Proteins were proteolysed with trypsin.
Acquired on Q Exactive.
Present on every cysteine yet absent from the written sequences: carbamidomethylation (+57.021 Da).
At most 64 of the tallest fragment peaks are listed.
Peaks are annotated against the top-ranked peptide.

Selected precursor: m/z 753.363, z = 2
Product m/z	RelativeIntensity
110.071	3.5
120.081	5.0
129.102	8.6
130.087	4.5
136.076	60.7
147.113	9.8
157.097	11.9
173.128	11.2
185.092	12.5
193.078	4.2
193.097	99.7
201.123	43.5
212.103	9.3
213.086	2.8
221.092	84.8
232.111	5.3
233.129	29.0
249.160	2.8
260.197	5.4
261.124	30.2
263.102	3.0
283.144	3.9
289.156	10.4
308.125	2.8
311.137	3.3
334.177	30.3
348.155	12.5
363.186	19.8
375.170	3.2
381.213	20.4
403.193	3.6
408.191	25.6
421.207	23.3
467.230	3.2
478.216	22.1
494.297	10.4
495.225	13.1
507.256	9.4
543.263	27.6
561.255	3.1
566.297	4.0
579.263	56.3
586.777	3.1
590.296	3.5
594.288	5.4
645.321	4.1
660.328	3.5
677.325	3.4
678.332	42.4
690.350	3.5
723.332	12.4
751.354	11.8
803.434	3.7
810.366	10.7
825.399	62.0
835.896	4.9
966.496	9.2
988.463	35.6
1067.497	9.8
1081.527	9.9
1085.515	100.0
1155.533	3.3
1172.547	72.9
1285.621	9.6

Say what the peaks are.
ion	m/z
immonium F	120.081
y(1)-H2O	129.102
y(1)-NH3	130.087
immonium Y	136.076
y(1)	147.113
SP-CO internal	157.097
IS-CO internal	173.128
SP internal	185.092
a(2)	193.097
IS internal	201.123
b(2)	221.092
PY-CO internal	233.129
PY internal	261.124
YF-CO internal	283.144
YF internal	311.137
b(3)	334.177
SPY internal	348.155
y(3)	363.186
b(4)-H2O	403.193
PYF internal	408.191
b(4)	421.207
y(4)	478.216
SPYF internal	495.225
PYFV internal	507.256
y(9)^2	543.263
y(5)-H2O	561.255
y(5)	579.263
y(10)^2	586.777
y(6)	678.332
PYFVTD internal	723.332
y(7)	825.399
y(8)	988.463
y(9)-H2O	1067.497
y(9)	1085.515
y(10)	1172.547
y(11)	1285.621

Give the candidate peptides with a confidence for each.
#1 GYISPYFVTDSEK	0.99

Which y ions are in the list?
y1, y3, y4, y5, y6, y7, y8, y9, y10 and y11.